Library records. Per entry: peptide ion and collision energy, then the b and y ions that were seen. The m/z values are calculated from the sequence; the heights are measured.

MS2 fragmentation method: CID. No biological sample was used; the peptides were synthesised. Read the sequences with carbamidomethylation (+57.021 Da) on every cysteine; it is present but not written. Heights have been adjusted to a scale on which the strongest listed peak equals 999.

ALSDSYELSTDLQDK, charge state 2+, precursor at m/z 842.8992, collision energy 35
262.140 (50) y2 / 272.160 (20) b3 / 387.187 (30) b4 / 390.198 (70) y3 / 474.219 (40) b5 / 503.282 (120) y4 / 618.309 (220) y5 / 637.283 (80) b6 /
649.809 (20) y11²⁺ / 719.357 (370) y6 / 750.839 (170) y13²⁺ / 766.325 (210) b7 / 806.389 (999) y7 / 807.381 (290) y14²⁺ / 879.409 (300) b8 / 919.473 (549) y8 /
966.441 (100) b9 / 1048.516 (470) y9 / 1067.489 (40) b10 / 1182.516 (90) b11 / 1211.579 (210) y10 / 1295.600 (80) b12 / 1298.611 (110) y11 / 1413.638 (70) y12 /
1423.659 (90) b13 / 1500.670 (100) y13 / 1538.686 (40) b14

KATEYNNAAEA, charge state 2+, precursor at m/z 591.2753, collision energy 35
219.098 (40) y2 / 290.135 (20) y3 / 430.230 (30) b4 / 446.712 (50) b8²⁺ / 475.215 (30) y5 / 482.230 (130) b9²⁺ / 546.751 (999) b10²⁺ / 707.336 (20) b6 /
752.321 (30) y7 / 821.379 (30) b7 / 892.416 (110) b8 / 963.453 (300) b9

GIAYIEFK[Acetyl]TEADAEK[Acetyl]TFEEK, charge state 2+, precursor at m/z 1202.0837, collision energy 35
405.198 (90) y3 / 518.297 (100) b5 / 552.266 (230) y4 / 597.806 (20) b10²⁺ / 633.324 (10) b11²⁺ / 647.340 (190) b6 / 653.314 (549) y5 / 669.807 (20) y11²⁺ /
720.330 (30) y12²⁺ / 726.356 (20) b13²⁺ / 790.878 (50) b14²⁺ / 794.408 (230) b7 / 805.383 (90) y13²⁺ / 823.420 (739) y6 / 875.930 (40) b15²⁺ / 878.917 (70) y14²⁺ /
926.454 (70) b16²⁺ / 943.439 (50) y15²⁺ / 952.462 (529) y7 / 964.514 (669) b8 / 999.988 (150) b17²⁺ / 1023.499 (599) y8 / 1064.510 (100) b18²⁺ / 1065.562 (260) b9 /
1081.512 (200) y17²⁺ / 1117.031 (170) y18²⁺ / 1129.031 (70) b19²⁺ / 1138.526 (999) y9 / 1173.573 (130) y19²⁺ / 1194.604 (20) b10 / 1209.563 (300) y10 / 1265.641 (360) b11 /
1338.606 (759) y11 / 1380.668 (310) b12 / 1439.654 (989) y12 / 1451.705 (220) b13 / 1580.748 (240) b14 / 1609.759 (400) y13 / 1750.853 (230) b15 / 1756.828 (280) y14 /
1851.901 (200) b16 / 1885.870 (220) y15 / 1998.954 (110) y16